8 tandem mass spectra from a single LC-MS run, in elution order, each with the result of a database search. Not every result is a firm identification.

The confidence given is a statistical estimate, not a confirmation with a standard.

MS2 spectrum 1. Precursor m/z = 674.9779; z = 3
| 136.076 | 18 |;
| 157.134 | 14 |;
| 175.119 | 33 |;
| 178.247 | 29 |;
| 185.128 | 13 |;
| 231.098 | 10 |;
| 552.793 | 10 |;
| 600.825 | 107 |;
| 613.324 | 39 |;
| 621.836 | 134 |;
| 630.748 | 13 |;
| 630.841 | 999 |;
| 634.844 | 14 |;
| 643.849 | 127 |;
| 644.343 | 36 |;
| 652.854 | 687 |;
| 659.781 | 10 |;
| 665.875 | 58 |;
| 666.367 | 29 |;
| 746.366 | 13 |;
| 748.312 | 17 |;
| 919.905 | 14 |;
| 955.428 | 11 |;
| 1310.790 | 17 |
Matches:
#1 IATEIYGADGVNYTAEADK + a sodium ion in place of a proton (+21.982 Da) (site open) | long shot
Explained peaks: 136.076 [Y immonium], 157.134 [a2], 185.128 [b2], 748.312 [y14++], 919.905 [y17++], 955.428 [y18++]

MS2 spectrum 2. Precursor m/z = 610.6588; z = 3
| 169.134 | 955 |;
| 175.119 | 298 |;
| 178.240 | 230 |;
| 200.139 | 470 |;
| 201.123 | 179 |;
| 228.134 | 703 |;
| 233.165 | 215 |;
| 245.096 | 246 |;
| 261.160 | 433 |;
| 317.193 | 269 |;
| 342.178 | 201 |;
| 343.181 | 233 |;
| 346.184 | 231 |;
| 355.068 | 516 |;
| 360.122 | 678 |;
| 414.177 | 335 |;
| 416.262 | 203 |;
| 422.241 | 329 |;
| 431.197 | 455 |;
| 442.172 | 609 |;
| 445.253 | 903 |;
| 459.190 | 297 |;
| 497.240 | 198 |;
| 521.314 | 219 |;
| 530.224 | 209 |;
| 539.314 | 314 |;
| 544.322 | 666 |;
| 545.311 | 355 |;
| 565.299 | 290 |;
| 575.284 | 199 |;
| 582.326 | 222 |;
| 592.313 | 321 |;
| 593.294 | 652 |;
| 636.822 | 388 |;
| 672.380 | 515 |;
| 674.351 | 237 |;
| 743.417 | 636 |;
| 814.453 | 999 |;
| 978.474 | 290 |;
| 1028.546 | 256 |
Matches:
#1 LGSVSIPM(ox)DVAAQVVNGR picked at isotope +1 | near certain
Molecular formula: C77H133N23O26S; Calculated monoisotopic mass: 1827.9513 Da; Backbone bonds with an ion: 9 of 17; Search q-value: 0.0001
Explained peaks: 175.119 [y1], 346.184 [y3], 360.122 [internal PM(ox)D], 445.253 [y4], 459.190 [internal PM(ox)DV], 539.314 [b6-H2O], 544.322 [y5], 636.822 [y12++], 672.380 [y6], 743.417 [y7], 814.453 [y8], 1028.546 [y10]

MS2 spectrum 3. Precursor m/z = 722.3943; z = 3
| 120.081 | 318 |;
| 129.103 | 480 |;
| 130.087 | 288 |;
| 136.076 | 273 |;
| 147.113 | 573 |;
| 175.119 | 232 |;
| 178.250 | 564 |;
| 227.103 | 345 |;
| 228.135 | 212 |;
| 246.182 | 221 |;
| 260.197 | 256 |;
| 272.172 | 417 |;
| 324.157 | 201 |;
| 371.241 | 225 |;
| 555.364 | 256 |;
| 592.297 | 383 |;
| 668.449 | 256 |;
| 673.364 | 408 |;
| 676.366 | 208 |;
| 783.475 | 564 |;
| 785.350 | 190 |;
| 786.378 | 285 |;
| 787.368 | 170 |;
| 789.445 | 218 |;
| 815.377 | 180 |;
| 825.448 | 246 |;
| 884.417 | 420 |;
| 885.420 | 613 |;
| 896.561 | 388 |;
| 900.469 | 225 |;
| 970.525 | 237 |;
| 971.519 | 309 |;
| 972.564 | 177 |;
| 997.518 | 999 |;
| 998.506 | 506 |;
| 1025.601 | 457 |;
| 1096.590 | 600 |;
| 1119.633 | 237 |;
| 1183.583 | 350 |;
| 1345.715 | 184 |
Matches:
#1 ASLEKPELEVVAINDIT(-h2o)DVK | long shot
#2 ASLEKPELEVVAINDITD(-h2o)VK | long shot
#3 ASLEKPELEVVAIND(-h2o)ITDVK | long shot
Explained peaks for the first candidate: 129.103 [y1-H2O], 130.087 [y1-NH3], 147.113 [y1], 246.182 [y2], 970.525 [y9], 997.518 [b9], 1096.590 [b10]

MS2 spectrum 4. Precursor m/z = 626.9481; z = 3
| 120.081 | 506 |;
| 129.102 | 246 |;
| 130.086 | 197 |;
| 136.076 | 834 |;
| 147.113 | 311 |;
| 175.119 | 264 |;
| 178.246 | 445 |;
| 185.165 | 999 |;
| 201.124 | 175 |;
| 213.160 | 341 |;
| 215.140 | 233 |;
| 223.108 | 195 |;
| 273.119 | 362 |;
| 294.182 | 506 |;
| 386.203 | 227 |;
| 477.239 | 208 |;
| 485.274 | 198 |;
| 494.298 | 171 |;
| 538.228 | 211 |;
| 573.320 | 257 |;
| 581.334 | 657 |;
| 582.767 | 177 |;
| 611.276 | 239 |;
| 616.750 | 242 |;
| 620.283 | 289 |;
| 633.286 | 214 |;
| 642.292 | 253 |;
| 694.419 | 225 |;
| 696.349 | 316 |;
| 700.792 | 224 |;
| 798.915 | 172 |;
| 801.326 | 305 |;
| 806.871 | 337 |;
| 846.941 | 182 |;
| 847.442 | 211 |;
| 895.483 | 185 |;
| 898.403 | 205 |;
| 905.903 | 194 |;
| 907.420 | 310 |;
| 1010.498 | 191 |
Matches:
#1 NVGSFAIDNFEAVGTSGR, carrying a calcium ion in place of two protons (+37.947 Da) at an undetermined site | long shot
Explained peaks: 120.081 [F immonium], 175.119 [y1], 477.239 [y5], 538.228 [y10++]

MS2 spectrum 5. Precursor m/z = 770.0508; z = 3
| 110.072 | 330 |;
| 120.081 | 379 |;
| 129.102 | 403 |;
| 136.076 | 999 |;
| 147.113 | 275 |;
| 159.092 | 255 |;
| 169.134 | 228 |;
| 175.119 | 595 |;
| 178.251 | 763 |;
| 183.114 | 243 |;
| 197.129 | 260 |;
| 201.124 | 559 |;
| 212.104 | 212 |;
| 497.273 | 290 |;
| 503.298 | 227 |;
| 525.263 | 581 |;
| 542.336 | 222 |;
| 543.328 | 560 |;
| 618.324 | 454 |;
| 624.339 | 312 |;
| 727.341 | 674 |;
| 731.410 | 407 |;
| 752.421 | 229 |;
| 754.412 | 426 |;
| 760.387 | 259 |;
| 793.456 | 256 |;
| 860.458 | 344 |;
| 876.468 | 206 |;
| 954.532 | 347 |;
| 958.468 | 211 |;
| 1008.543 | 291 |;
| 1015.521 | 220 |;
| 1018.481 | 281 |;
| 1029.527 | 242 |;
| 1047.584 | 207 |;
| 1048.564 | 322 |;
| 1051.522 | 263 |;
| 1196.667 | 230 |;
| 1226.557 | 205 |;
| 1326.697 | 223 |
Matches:
#1 FDVTPTVTVSDGDLEIDTVQR picked at isotope +1 | very likely
Molecular formula: C99H159N25O38; Calculated monoisotopic mass: 2306.1278 Da; Backbone bonds with an ion: 6 of 20; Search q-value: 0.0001
Explained peaks: 120.081 [F immonium], 175.119 [y1], 503.298 [y4], 618.324 [y5], 731.410 [y6], 760.387 [b7], 860.458 [y7], 1029.527 [b10-H2O]

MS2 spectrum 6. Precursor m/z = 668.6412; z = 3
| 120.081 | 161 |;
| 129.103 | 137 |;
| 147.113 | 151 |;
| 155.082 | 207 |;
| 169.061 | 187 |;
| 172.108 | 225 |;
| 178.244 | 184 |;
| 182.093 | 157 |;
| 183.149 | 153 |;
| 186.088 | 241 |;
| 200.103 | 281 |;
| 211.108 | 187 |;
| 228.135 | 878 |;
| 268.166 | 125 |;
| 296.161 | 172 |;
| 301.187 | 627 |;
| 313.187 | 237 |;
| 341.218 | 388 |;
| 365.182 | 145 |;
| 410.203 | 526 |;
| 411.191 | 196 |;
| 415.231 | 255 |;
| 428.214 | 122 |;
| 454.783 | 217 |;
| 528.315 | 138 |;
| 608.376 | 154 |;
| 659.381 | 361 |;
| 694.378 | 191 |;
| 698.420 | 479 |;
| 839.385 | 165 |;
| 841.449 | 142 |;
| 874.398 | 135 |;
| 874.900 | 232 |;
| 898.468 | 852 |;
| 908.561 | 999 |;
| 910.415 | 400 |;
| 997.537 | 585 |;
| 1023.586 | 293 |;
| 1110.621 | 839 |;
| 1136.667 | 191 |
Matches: no peptide assigned

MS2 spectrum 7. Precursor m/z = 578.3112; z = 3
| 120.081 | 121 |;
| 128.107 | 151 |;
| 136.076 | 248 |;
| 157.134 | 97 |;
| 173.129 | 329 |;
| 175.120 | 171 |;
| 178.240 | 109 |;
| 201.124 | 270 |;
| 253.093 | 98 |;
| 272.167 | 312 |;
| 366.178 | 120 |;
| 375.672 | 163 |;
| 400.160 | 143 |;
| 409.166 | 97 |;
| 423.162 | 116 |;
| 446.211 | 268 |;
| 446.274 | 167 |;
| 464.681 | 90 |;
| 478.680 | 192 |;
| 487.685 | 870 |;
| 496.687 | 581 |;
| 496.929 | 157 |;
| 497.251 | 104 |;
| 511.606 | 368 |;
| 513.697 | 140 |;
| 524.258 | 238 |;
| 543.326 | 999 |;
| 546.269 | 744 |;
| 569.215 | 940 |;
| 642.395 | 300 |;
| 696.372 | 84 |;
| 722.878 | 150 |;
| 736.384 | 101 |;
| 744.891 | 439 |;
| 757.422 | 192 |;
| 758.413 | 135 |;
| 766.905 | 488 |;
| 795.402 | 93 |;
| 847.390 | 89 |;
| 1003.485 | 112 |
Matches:
#1 VTPATLEIIDVPGLTR plus a calcium ion in place of two protons (+37.947 Da), site not determined | toss-up
Explained peaks: 173.129 [a2], 175.120 [y1], 201.124 [b2], 272.167 [y5++], 446.274 [y4], 511.606 [y14+++], 543.326 [y5], 642.395 [y6], 757.422 [y7], 766.905 [y14++]

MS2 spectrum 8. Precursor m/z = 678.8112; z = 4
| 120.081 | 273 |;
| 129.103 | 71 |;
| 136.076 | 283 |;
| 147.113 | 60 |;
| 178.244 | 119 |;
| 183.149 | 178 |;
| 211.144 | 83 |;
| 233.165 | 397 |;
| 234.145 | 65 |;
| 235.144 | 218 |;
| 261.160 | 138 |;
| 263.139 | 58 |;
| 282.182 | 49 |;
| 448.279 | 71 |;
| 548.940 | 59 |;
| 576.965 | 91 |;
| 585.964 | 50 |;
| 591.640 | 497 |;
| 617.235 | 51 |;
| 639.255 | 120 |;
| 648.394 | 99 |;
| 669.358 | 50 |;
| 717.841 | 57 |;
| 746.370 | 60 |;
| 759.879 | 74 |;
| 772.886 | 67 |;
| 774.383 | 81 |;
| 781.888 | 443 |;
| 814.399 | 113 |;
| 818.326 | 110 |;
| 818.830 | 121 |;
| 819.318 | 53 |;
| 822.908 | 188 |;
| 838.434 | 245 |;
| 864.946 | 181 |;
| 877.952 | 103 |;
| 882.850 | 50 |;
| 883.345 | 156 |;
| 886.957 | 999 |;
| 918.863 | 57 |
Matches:
#1 YVANAFGYYNVGYDEATQTVTISK with a potassium ion in place of a proton (+37.956 Da); the site is not settled | toss-up
Explained peaks: 120.081 [F immonium], 129.103 [y1-H2O], 136.076 [Y immonium], 147.113 [y1], 234.145 [y2], 235.144 [a2], 263.139 [b2], 448.279 [y4], 648.394 [y6]

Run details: Organism of origin: Moorella thermoacetica ATCC 39073. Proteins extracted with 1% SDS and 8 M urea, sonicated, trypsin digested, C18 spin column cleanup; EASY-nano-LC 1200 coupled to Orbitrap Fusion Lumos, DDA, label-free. Protease used: trypsin. Fragmentation: HCD; instrument: Orbitrap Fusion Lumos.